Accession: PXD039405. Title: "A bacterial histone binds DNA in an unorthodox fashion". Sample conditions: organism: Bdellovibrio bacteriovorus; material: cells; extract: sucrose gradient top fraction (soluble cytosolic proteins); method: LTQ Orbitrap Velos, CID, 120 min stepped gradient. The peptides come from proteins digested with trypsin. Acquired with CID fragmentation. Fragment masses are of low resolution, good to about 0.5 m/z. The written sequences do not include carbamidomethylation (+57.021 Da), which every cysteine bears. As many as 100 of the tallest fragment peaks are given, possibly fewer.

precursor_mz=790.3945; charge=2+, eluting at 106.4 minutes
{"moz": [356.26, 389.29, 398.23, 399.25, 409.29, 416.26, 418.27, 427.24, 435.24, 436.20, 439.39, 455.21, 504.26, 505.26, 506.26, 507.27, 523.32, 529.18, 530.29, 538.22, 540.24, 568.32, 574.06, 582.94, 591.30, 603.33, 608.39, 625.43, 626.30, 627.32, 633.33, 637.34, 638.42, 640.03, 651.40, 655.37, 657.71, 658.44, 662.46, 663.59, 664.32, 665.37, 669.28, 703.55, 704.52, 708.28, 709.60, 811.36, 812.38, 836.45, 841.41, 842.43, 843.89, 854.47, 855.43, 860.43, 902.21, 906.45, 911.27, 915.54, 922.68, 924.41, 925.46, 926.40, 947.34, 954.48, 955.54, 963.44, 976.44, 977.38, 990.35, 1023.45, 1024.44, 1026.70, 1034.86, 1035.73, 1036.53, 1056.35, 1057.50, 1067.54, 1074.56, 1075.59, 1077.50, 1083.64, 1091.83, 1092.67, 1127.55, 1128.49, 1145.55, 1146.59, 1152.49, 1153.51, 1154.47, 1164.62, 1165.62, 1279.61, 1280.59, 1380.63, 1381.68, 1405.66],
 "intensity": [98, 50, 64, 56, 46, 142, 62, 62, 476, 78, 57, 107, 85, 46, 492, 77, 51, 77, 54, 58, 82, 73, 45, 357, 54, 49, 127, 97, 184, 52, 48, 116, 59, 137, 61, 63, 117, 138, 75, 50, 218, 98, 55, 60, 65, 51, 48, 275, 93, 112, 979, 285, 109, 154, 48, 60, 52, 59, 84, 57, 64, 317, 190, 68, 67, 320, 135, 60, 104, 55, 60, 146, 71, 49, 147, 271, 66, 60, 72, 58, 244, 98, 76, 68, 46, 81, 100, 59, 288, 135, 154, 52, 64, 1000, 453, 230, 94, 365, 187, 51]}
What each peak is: 398.23 (b4-18) | 416.26 (b4) | 418.27 (y3-17) | 435.24 (y3) | 436.20 (y3 iso1) | 506.26 (y4) | 507.27 (y4 iso1) | 582.94 (y10^2+) | 608.39 (b6-18) | 626.30 (b6) | 627.32 (b6 iso1) | 651.40 (y5-18) | 669.28 (y5) | 708.28 (y6-18) | 836.45 (b8-18) | 841.41 (y7) | 842.43 (y7 iso1) | 854.47 (b8) | 855.43 (b8 iso1) | 954.48 (y8) | 955.54 (y8 iso1) | 1057.50 (b10-17) | 1067.54 (y9) | 1074.56 (b10) | 1075.59 (b10 iso1) | 1127.55 (b11-18) | 1145.55 (b11) | 1164.62 (y10) | 1165.62 (y10 iso1) | 1279.61 (y11) | 1280.59 (y11 iso1) | 1380.63 (y12) | 1381.68 (y12 iso1) | 1405.66 (b13)
Leading candidate: AQTDPLIDGYAPYR (confidence 99%)
Matched intensity: 56%
Backbone bonds with an ion: 11 of 13
Precursor neutral mass: 1578.774 Da
Order not shown by the fragments: A1-Q2, P12-Y13